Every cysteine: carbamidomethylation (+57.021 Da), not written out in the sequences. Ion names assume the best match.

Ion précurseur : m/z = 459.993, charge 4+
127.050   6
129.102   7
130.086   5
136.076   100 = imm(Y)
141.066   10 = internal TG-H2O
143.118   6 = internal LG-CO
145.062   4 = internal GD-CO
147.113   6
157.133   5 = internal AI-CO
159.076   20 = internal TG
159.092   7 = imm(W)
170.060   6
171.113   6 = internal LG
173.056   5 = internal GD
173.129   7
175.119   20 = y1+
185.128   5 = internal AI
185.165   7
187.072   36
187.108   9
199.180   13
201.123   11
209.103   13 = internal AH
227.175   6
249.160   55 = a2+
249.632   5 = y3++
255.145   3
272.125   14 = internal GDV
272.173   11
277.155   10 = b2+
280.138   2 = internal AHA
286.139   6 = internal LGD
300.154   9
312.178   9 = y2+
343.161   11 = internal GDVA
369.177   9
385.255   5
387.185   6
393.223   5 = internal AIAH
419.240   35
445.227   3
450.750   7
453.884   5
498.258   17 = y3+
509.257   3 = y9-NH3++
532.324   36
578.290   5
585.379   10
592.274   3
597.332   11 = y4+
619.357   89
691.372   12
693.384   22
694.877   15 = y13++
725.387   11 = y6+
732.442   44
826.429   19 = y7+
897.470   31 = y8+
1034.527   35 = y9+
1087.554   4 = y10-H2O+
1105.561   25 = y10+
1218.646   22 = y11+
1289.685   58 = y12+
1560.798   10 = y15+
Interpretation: YLGDVAIAHATGAVWHR (0.99)
Share of listed intensity explained: 57%; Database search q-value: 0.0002; Precursor neutral mass: 1835.943 Da

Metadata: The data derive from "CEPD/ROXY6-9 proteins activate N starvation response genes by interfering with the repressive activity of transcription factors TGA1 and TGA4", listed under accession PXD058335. The sample under study is from Arabidopsis thaliana. Experimental condition: strain: Col-0; material: root; treatment: biotin 150 µM, 1 h; extract: streptavidin pull-down of biotinylated proteins. Proteins were proteolysed with trypsin. The measurements were made on Q Exactive HF. These are deconvoluted peaks, so an ion of higher charge, the precursor included, can appear at its 1+ m/z.